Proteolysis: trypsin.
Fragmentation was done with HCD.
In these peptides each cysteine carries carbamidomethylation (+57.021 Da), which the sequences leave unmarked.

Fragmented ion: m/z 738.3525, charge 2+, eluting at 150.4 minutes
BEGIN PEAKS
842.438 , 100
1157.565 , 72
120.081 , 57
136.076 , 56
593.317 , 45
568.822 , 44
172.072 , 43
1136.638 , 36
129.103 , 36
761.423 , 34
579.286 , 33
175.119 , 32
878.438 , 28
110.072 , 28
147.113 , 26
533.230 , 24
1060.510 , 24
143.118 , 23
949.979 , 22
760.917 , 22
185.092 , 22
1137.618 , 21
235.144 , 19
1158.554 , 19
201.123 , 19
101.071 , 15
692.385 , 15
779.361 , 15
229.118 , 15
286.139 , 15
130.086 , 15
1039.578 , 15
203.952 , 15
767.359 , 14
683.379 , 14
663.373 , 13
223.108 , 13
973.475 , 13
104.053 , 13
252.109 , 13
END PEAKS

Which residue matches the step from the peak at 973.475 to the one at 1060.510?
The gap equals 87.035 and corresponds to serine (S), which has a residue mass of 87.032.

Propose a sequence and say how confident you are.
GNFPSMPLVGEGDR
Estimated probability: 99%

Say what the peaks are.
- 175.119: y1
- 533.230: y5
- 842.438: y8
- 973.475: y9
- 1060.510: y10
- 1157.565: y11
- 579.286: y11++
- 172.072: b2
- 286.139: int(VGE)
- 104.053: imm. M
- 120.081: imm. F

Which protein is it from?
Cardiac-enriched FHL2-interacting protein (CEFIP, Q711Q0), residues 956 to 969.

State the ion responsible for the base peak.
The peak at m/z 842.438 is assigned to y8, which represents the last 8 residues (PLVGEGDR), charge 1+.